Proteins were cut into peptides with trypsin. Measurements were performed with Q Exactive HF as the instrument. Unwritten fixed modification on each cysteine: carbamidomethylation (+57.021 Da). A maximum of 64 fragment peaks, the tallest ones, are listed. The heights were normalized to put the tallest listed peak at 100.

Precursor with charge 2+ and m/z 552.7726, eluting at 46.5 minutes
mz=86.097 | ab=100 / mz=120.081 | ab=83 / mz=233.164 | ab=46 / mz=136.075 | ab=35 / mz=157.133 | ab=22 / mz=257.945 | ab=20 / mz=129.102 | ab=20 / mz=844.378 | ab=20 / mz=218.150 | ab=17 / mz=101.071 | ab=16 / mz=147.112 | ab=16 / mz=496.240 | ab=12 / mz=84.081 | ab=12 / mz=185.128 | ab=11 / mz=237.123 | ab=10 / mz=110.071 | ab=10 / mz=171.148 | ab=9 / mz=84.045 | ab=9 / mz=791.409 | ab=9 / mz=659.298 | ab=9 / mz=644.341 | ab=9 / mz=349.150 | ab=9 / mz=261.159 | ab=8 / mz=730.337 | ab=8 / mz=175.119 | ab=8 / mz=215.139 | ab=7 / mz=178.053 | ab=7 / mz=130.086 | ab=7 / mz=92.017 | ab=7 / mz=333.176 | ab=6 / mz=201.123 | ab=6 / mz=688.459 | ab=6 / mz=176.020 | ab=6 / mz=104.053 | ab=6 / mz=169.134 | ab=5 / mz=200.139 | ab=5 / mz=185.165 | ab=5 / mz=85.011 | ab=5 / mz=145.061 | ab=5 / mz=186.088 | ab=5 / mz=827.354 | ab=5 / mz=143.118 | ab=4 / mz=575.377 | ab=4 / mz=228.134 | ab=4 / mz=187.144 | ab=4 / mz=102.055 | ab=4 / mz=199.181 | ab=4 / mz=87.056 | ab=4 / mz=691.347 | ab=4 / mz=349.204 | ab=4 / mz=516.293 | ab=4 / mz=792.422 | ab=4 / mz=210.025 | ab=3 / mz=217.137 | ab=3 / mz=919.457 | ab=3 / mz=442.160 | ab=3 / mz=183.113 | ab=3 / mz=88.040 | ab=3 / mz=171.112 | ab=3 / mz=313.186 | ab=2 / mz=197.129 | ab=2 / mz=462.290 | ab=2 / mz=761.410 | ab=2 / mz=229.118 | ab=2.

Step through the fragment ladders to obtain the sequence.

Precursor at m/z 552.7726 and 2+, hence neutral mass 1103.531 Da.

y ladder (C-terminus first), start = water + proton (19.018):
y1 147.112: +128.094 = K
y2 218.150: +71.038 = A
y3 333.176: +115.026 = D
y4 496.240: +163.064 = Y
y5 659.298: +163.058 = Y
y6 730.337: +71.039 = A
y7 844.378: +114.041 = N
MH+ minus the last y ion: 260.16 = maybe F + L/I; order not shown

What the steps support is (260.16 Da)NAYYDAK; they leave the rest open.

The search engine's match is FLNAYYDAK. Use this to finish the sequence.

The gap of 260.16 is FL, calculated 260.152.
The peptide's calculated mass is 1103.529 Da.

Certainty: 99%
Peak annotations:
y1 147.112
y2 218.150
y3 333.176
y4 496.240
y5 659.298
y6 730.337
y7 844.378
b2 261.159
y1-H2O 129.102
y1-NH3 130.086
y2-H2O 200.139
y2-NH3 201.123
y7-NH3 827.354
a2 233.164
NA internal 186.088
LN internal 228.134
NAY internal 349.150
YYD internal 442.160
immonium K-NH3 84.081
immonium L/I 86.097
immonium N 87.056
immonium D 88.040
immonium F 120.081
immonium Y 136.075